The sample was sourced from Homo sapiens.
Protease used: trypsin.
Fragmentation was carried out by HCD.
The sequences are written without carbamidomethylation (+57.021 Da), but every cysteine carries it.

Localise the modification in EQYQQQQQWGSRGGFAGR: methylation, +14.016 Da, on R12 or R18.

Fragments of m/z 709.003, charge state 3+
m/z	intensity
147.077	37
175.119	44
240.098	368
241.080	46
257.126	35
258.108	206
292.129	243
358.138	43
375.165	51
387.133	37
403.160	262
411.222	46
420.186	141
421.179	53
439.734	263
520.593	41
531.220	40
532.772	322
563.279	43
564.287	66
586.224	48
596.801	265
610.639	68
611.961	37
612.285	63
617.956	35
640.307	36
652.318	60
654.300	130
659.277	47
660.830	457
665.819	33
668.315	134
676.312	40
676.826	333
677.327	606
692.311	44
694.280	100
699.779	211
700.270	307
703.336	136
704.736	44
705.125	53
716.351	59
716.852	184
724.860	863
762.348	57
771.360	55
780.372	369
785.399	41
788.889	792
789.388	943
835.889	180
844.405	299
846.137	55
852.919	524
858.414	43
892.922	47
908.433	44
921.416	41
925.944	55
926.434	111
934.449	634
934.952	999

Ion(s) y1 at 175.119 and y6 at 564.287: match for R12, no match for R18. It sits on R12: EQYQQQQQWGSR(+14.02)GGFAGR.

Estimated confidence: confident, 99%
Explained peaks: y1 175.12, b2-H2O 240.10, b2-NH3 241.08, int QQ 257.13, b2 258.11, int QY 292.13, b3-H2O 403.16, y8++ 411.22, int QYQ 420.19, y9++ 439.73, b4-H2O 531.22, y10++ 532.77, y6 564.29, y11++ 596.80, y12-NH3++ 652.32, b5-H2O 659.28, y12++ 660.83, y13-NH3++ 716.35, y13++ 724.86, y14-NH3++ 780.37, y14++ 788.89, y14++ 13C 789.39, y15-NH3++ 844.41, y15++ 852.92, y16-NH3++ 925.94, y16++ 934.45, y16++ 13C 934.95